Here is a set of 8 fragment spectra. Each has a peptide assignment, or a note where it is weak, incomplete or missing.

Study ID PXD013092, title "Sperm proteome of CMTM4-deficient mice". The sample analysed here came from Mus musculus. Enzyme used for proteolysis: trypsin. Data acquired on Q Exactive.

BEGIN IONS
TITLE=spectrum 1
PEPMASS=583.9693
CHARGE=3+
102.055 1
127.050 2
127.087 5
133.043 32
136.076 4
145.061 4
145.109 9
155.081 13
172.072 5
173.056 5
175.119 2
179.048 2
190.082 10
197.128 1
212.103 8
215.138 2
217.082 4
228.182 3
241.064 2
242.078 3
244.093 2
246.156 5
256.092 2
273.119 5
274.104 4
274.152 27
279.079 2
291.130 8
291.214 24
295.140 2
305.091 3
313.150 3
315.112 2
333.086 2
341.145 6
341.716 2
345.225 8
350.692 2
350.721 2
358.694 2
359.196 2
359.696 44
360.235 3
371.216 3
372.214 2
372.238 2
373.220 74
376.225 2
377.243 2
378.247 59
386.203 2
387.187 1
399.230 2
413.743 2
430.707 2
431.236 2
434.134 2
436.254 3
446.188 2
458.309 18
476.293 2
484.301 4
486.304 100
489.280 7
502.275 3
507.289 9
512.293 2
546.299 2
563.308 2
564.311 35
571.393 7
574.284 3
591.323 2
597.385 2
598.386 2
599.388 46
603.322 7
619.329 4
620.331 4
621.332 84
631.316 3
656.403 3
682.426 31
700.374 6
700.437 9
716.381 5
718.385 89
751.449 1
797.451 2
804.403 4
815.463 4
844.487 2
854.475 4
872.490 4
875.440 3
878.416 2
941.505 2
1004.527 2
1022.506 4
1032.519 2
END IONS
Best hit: [iTRAQ4plex]-EVILTN[Deamidated]GC[Carbamidomethyl]PGGESK[iTRAQ4plex], probability 99%
Chemical formula: C68[13C]6H124N18[15N]2O26S | Organism: Mus musculus | Order not fixed by the main ion series: none
Annotated peaks:
| m/z | ion |
|---|---|
| 102.055 | imm E |
| 127.087 | internal PG-CO |
| 133.043 | imm C(cam) |
| 145.061 | internal N[Deamidated]G-CO |
| 145.109 | cleaved tag |
| 155.081 | internal PG |
| 173.056 | internal N[Deamidated]G |
| 197.128 | internal LT-H2O |
| 212.103 | internal PGG |
| 215.138 | internal LT |
| 217.082 | internal TN[Deamidated] |
| 244.093 | internal GGE |
| 246.156 | a1 |
| 256.092 | internal TN[Deamidated]G-H2O |
| 274.104 | internal TN[Deamidated]G |
| 274.152 | b1 |
| 291.214 | y1 |
| 315.112 | internal GC[Carbamidomethyl]P |
| 333.086 | internal N[Deamidated]GC[Carbamidomethyl] |
| 341.145 | internal PGGE |
| 345.225 | a2 |
| 350.692 | y6-H2O(2+) |
| 359.696 | y6(2+) |
| 360.235 | y2-H2O |
| 373.220 | b2 |
| 378.247 | y2 |
| 387.187 | internal LTN[Deamidated]G |
| 430.707 | y7-H2O(2+) |
| 434.134 | internal TN[Deamidated]GC[Carbamidomethyl] |
| 458.309 | a3 |
| 486.304 | b3 |
| 489.280 | y3-H2O |
| 507.289 | y3 |
| 546.299 | y4-H2O |
| 564.311 | y4 |
| 571.393 | a4 |
| 599.388 | b4 |
| 603.322 | y5-H2O |
| 621.332 | y5 |
| 682.426 | b5-H2O |
| 700.374 | y6-H2O |
| 700.437 | b5 |
| 718.385 | y6 |
| 797.451 | b6-H2O |
| 815.463 | b6 |
| 844.487 | a7 |
| 854.475 | b7-H2O |
| 872.490 | b7 |
| 878.416 | y7 |
| 1004.527 | a8 |
| 1032.519 | b8 |

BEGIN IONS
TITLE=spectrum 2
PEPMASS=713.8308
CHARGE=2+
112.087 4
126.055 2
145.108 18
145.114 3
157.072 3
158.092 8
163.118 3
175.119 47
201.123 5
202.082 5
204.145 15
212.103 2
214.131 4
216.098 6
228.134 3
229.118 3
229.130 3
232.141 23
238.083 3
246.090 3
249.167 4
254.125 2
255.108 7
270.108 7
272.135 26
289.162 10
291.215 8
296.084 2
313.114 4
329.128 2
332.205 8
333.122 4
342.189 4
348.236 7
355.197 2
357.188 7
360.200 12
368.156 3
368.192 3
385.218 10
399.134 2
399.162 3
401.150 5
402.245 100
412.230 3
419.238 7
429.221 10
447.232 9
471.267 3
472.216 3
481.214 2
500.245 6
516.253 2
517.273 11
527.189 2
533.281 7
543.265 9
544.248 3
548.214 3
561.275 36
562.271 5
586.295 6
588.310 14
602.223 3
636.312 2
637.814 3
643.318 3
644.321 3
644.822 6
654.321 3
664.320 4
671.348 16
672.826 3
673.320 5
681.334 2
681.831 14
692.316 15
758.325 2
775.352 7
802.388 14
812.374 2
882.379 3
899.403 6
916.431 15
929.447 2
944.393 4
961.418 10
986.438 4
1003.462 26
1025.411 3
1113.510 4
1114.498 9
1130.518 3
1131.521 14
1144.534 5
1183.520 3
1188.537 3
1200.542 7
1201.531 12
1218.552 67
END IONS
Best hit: [iTRAQ4plex]-SQSNMM[Oxidation]ADINR, probability 95%
Chemical formula: C52[13C]3H95N18[15N]O21S2 | Organism: Mus musculus | Cleavage: one end was not made by the enzyme | Order not fixed by the main ion series: none
Annotated peaks:
| m/z | ion |
|---|---|
| 112.087 | imm R-NH3 |
| 145.108 | cleaved tag |
| 158.092 | y1-NH3 |
| 175.119 | y1 |
| 201.123 | internal DI-CO |
| 202.082 | internal SN |
| 204.145 | a1 |
| 216.098 | internal QS |
| 228.134 | internal IN |
| 229.118 | internal DI |
| 232.141 | b1 |
| 246.090 | internal NM |
| 272.135 | y2-NH3 |
| 289.162 | y2 |
| 332.205 | a2 |
| 333.122 | internal SNM |
| 342.189 | b2-H2O |
| 360.200 | b2 |
| 385.218 | y3-NH3 |
| 402.245 | y3 |
| 419.238 | a3 |
| 429.221 | b3-H2O |
| 447.232 | b3 |
| 500.245 | y4-NH3 |
| 517.273 | y4 |
| 533.281 | a4 |
| 543.265 | b4-H2O |
| 544.248 | b4-NH3 |
| 561.275 | b4 |
| 588.310 | y5 |
| 664.320 | a5 |
| 671.348 | y6-CH4SO |
| 681.831 | p-CH4SO(2+) |
| 692.316 | b5 |
| 775.352 | b6-CH4SO |
| 802.388 | y7-CH4SO |
| 916.431 | y8-CH4SO |
| 961.418 | b8-CH4SO |
| 1003.462 | y9-CH4SO |
| 1025.411 | b8 |
| 1131.521 | y10-CH4SO |
| 1188.537 | b10-CH4SO |

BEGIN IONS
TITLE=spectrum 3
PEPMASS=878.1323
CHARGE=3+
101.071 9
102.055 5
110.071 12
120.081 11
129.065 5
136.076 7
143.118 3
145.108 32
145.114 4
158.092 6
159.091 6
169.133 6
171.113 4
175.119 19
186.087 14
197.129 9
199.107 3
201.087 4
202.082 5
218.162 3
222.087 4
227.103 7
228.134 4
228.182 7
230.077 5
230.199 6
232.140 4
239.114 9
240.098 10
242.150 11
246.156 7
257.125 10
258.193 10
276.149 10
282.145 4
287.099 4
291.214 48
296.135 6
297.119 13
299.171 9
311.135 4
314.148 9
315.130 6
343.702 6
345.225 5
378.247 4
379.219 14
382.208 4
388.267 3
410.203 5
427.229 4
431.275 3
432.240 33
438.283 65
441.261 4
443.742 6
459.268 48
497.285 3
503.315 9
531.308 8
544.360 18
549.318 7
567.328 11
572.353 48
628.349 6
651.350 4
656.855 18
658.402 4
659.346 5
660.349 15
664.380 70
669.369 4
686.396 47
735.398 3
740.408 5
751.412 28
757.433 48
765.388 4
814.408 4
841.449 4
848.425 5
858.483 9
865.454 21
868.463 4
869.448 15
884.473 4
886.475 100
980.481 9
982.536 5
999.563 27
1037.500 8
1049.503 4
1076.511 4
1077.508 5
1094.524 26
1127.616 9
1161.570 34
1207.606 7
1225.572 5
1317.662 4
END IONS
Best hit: [iTRAQ4plex]-ISNINAEIQQGLLGGN[Deamidated]NSPEFK[iTRAQ4plex], probability 99%
Chemical formula: C109[13C]6H186N30[15N]2O38 | Organism: Mus musculus | Order not fixed by the main ion series: Q10-L12
Annotated peaks:
| m/z | ion |
|---|---|
| 101.071 | imm Q |
| 102.055 | imm E |
| 120.081 | imm F |
| 143.118 | internal GL-CO |
| 145.108 | cleaved tag |
| 158.092 | internal NA-CO |
| 171.113 | internal GL |
| 186.087 | internal NA |
| 199.107 | internal PE-CO |
| 201.087 | internal AE |
| 202.082 | internal SN |
| 227.103 | internal PE |
| 228.134 | internal NI |
| 230.077 | internal N[Deamidated]N |
| 230.199 | a1 |
| 242.150 | internal IQ |
| 257.125 | internal QQ |
| 258.193 | b1 |
| 287.099 | internal GN[Deamidated]N |
| 291.214 | y1 |
| 297.119 | internal NAE-H2O |
| 299.171 | internal INA |
| 314.148 | internal QQG |
| 315.130 | internal NAE |
| 345.225 | b2 |
| 427.229 | internal IQQG |
| 431.275 | a3 |
| 438.283 | y2 |
| 441.261 | b3-H2O |
| 459.268 | b3 |
| 544.360 | a4 |
| 549.318 | y3-H2O |
| 567.328 | y3 |
| 572.353 | b4 |
| 658.402 | a5 |
| 664.380 | y4 |
| 669.369 | b5-NH3 |
| 686.396 | b5 |
| 740.408 | b6-NH3 |
| 751.412 | y5 |
| 757.433 | b6 |
| 848.425 | y6-NH3 |
| 858.483 | a7 |
| 865.454 | y6 |
| 868.463 | b7-H2O |
| 869.448 | b7-NH3 |
| 886.475 | b7 |
| 980.481 | y7 |
| 982.536 | b8-NH3 |
| 999.563 | b8 |
| 1037.500 | y8 |
| 1076.511 | y9-H2O |
| 1077.508 | y9-H2O iso1 |
| 1094.524 | y9 |
| 1127.616 | b9 |
| 1207.606 | y10 |

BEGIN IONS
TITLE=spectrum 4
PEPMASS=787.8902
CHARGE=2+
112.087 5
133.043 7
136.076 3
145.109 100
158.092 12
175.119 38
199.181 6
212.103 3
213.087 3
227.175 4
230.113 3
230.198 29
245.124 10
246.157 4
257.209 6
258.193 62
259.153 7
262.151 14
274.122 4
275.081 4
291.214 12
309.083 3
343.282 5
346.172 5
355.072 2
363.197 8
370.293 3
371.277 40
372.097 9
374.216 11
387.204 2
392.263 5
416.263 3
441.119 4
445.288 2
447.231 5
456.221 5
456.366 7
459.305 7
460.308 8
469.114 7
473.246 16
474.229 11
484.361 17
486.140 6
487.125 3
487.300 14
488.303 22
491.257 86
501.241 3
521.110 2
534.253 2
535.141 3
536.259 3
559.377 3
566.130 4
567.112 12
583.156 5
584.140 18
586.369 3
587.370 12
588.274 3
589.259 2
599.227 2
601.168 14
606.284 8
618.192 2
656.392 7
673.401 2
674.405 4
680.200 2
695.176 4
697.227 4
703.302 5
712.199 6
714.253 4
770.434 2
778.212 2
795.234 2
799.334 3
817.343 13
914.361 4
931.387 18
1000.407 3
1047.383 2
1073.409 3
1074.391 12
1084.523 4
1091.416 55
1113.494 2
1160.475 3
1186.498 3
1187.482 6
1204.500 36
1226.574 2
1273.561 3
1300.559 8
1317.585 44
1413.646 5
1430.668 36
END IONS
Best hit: [iTRAQ4plex]-ILIC[Carbamidomethyl]D[Dehydrated]NNDQTSR, probability 90%
Chemical formula: C61[13C]3H107N20[15N]O23S | Organism: Mus musculus | Order not fixed by the main ion series: D5-N7
Annotated peaks:
| m/z | ion |
|---|---|
| 112.087 | imm R-NH3 |
| 133.043 | imm C(cam) |
| 145.109 | cleaved tag |
| 158.092 | y1-NH3 |
| 175.119 | y1 |
| 199.181 | internal LI-CO |
| 212.103 | internal QT-H2O |
| 227.175 | internal LI |
| 230.113 | internal QT |
| 230.198 | a1 |
| 245.124 | y2-NH3 |
| 258.193 | b1 |
| 262.151 | y2 |
| 274.122 | internal IC[Carbamidomethyl] |
| 343.282 | a2 |
| 346.172 | y3-NH3 |
| 363.197 | y3 |
| 371.277 | b2 |
| 372.097 | internal C[Carbamidomethyl]D[Dehydrated]N |
| 387.204 | internal LIC[Carbamidomethyl] |
| 456.366 | a3 |
| 473.246 | y4-H2O |
| 474.229 | y4-NH3 |
| 484.361 | b3 |
| 486.140 | internal C[Carbamidomethyl]D[Dehydrated]NN |
| 491.257 | y4 |
| 588.274 | y5-H2O |
| 589.259 | y5-NH3 |
| 606.284 | y5 |
| 703.302 | y6-NH3 |
| 817.343 | y7-NH3 |
| 914.361 | y8-NH3 |
| 931.387 | y8 |
| 1073.409 | y9-H2O |
| 1074.391 | y9-NH3 |
| 1084.523 | b8 |
| 1091.416 | y9 |
| 1186.498 | y10-H2O |
| 1187.482 | y10-NH3 |
| 1204.500 | y10 |
| 1300.559 | y11-NH3 |
| 1317.585 | y11 |

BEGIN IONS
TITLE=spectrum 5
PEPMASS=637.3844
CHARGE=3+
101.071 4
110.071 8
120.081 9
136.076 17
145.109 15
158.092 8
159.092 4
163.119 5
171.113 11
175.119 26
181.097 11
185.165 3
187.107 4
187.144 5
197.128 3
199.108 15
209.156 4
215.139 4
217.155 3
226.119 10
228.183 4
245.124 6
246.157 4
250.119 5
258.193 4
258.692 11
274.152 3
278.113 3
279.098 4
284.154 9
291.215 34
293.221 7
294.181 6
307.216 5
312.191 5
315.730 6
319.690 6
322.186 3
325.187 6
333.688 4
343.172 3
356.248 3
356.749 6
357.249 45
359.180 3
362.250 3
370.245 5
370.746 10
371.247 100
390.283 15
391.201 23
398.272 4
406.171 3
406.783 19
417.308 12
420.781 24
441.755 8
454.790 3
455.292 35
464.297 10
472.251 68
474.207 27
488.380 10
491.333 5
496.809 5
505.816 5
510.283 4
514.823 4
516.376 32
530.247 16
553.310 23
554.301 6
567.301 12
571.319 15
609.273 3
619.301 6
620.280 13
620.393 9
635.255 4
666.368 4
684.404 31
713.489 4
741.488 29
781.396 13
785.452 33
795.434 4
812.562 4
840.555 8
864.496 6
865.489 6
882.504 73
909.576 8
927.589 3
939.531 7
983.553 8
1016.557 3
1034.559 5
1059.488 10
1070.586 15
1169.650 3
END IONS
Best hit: [iTRAQ4plex]-K[iTRAQ4plex]VPQVSTPTLVE[Dehydrated]VSR, probability 75%; alternatively [iTRAQ4plex]-K[iTRAQ4plex]VPQVSTPTLVEVS[Dehydrated]R, probability 15%
Annotated peaks (top candidate):
| m/z | ion |
|---|---|
| 101.071 | imm Q |
| 145.109 | cleaved tag |
| 158.092 | y1-NH3 |
| 171.113 | internal TP-CO |
| 175.119 | y1 |
| 181.097 | internal TP-H2O |
| 187.107 | internal VS |
| 187.144 | internal TL-CO |
| 197.128 | internal VP |
| 199.108 | internal TP |
| 209.156 | b1(2+) |
| 215.139 | internal TL |
| 226.119 | internal PQ |
| 245.124 | y2-NH3 |
| 258.692 | b2(2+) |
| 294.181 | internal PTL-H2O |
| 307.216 | b3(2+) |
| 312.191 | internal PTL |
| 325.187 | internal VPQ |
| 371.247 | b4(2+) |
| 417.308 | b1 |
| 420.781 | b5(2+) |
| 441.755 | y8(2+) |
| 455.292 | b6-H2O(2+) |
| 464.297 | b6(2+) |
| 472.251 | y4 |
| 488.380 | a2 |
| 505.816 | b7-H2O(2+) |
| 514.823 | b7(2+) |
| 516.376 | b2 |
| 553.310 | y5-H2O |
| 571.319 | y5 |
| 684.404 | y6 |
| 713.489 | a4 |
| 741.488 | b4 |
| 785.452 | y7 |
| 812.562 | a5 |
| 840.555 | b5 |
| 864.496 | y8-H2O |
| 882.504 | y8 |
| 909.576 | b6-H2O |
| 927.589 | b6 |
| 983.553 | y9 |
| 1070.586 | y10 |
| 1169.650 | y11 |

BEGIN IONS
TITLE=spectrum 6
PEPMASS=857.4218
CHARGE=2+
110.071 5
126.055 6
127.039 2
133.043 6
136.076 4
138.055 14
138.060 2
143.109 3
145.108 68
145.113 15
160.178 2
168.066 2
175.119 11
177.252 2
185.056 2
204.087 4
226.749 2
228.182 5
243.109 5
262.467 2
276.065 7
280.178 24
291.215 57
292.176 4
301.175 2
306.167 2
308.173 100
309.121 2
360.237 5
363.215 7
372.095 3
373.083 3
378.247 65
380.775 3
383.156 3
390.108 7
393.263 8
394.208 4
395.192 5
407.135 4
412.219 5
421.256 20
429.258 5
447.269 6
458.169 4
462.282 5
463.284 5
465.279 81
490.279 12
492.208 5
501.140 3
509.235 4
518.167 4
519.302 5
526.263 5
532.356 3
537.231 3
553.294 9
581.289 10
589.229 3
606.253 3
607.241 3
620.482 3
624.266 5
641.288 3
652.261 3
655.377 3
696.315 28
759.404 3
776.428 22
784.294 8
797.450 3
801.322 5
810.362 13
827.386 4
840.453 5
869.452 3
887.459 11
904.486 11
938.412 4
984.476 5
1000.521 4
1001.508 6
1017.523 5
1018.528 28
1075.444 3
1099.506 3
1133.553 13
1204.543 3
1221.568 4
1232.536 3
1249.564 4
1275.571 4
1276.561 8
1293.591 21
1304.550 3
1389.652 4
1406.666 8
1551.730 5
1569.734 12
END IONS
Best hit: [iTRAQ4plex]-YIC[Carbamidomethyl]DNQDT[Dehydrated]ISSK[iTRAQ4plex], probability 45%; alternatively [iTRAQ4plex]-YIC[Carbamidomethyl]DNQD[Dehydrated]TISSK[iTRAQ4plex], probability 40%
Organism: Bos taurus
Annotated peaks (top candidate):
| m/z | ion |
|---|---|
| 133.043 | imm C(cam) |
| 136.076 | imm Y |
| 145.108 | cleaved tag |
| 243.109 | internal NQ |
| 276.065 | internal C[Carbamidomethyl]D |
| 280.178 | a1 |
| 291.215 | y1 |
| 308.173 | b1 |
| 360.237 | y2-H2O |
| 378.247 | y2 |
| 390.108 | internal C[Carbamidomethyl]DN |
| 393.263 | a2 |
| 421.256 | b2 |
| 447.269 | y3-H2O |
| 465.279 | y3 |
| 518.167 | internal C[Carbamidomethyl]DNQ |
| 553.294 | a3 |
| 581.289 | b3 |
| 696.315 | b4 |
| 759.404 | y6-NH3 |
| 776.428 | y6 |
| 810.362 | b5 |
| 887.459 | y7-NH3 |
| 904.486 | y7 |
| 938.412 | b6 |
| 1000.521 | y8-H2O |
| 1001.508 | y8-NH3 |
| 1018.528 | y8 |
| 1133.553 | y9 |
| 1221.568 | a9 |
| 1232.536 | b9-NH3 |
| 1249.564 | b9 |
| 1275.571 | y10-H2O |
| 1276.561 | y10-NH3 |
| 1293.591 | y10 |
| 1389.652 | y11-NH3 |
| 1406.666 | y11 |

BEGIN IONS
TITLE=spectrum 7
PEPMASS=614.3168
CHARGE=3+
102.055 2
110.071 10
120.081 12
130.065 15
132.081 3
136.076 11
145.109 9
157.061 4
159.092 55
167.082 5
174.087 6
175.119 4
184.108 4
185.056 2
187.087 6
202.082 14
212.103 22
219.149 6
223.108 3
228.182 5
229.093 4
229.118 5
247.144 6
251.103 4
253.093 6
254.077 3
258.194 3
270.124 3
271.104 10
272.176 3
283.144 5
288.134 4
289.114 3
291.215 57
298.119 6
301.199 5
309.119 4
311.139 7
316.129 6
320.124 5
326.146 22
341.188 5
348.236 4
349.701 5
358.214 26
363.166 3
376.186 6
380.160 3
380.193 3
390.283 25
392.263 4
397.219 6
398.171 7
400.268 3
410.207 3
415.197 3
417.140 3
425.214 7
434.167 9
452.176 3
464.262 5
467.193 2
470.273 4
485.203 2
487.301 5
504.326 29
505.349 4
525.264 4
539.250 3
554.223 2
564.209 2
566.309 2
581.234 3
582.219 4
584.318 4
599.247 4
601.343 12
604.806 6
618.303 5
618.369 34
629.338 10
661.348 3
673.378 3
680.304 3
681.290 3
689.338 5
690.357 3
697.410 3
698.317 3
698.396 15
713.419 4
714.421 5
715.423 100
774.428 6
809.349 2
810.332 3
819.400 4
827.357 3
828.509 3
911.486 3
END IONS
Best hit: NSSYFVEWIPNNVK[iTRAQ4plex], probability 99%
Chemical formula: C83[13C]3H125N20[15N]O24 | Order not fixed by the main ion series: N1-S2
Annotated peaks:
| m/z | ion |
|---|---|
| 102.055 | imm E |
| 120.081 | imm F |
| 136.076 | imm Y |
| 145.109 | cleaved tag |
| 159.092 | imm W |
| 174.087 | a2 |
| 184.108 | internal PN-CO |
| 185.056 | b2-NH3 |
| 202.082 | b2 |
| 212.103 | internal PN |
| 219.149 | internal FV-CO |
| 223.108 | internal SY-CO |
| 229.093 | internal NN |
| 229.118 | internal VE |
| 247.144 | internal FV |
| 251.103 | internal SY |
| 271.104 | b3-H2O |
| 283.144 | internal YF-CO |
| 288.134 | internal EW-CO |
| 289.114 | b3 |
| 291.215 | y1 |
| 298.119 | internal EW-H2O |
| 311.139 | internal YF |
| 316.129 | internal EW |
| 326.146 | internal PNN |
| 349.701 | y5-NH3(2+) |
| 358.214 | y5(2+) |
| 376.186 | internal FVE |
| 380.160 | internal SYF-H2O |
| 390.283 | y2 |
| 398.171 | internal SYF |
| 410.207 | internal YFV |
| 415.197 | internal VEW |
| 425.214 | internal PNNV |
| 434.167 | b4-H2O |
| 452.176 | b4 |
| 485.203 | internal SSYF |
| 487.301 | y3-NH3 |
| 504.326 | y3 |
| 539.250 | internal YFVE |
| 581.234 | b5-H2O |
| 582.219 | b5-NH3 |
| 599.247 | b5 |
| 601.343 | y4-NH3 |
| 618.369 | y4 |
| 680.304 | b6-H2O |
| 681.290 | b6-NH3 |
| 698.317 | b6 |
| 698.396 | y5-NH3 |
| 715.423 | y5 |
| 809.349 | b7-H2O |
| 810.332 | b7-NH3 |
| 827.357 | b7 |
| 828.509 | y6 |

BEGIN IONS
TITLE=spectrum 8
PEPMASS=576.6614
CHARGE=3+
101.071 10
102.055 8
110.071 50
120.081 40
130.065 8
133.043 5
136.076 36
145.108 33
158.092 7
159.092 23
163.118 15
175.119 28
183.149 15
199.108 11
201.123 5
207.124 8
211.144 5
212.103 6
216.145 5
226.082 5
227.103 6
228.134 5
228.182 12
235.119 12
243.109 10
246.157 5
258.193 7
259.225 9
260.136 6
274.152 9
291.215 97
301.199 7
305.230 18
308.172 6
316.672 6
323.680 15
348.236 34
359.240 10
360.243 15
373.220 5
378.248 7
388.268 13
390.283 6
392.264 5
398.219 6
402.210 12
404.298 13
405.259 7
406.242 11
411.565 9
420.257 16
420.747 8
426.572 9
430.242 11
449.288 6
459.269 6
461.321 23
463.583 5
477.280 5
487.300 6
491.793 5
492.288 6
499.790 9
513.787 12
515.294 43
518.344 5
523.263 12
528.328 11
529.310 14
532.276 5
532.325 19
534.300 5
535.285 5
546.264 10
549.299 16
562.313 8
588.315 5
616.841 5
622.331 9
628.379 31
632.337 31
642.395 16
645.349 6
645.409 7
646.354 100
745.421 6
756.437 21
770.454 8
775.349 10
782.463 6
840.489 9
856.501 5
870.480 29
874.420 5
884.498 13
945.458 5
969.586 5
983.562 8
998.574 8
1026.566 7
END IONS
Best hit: unidentified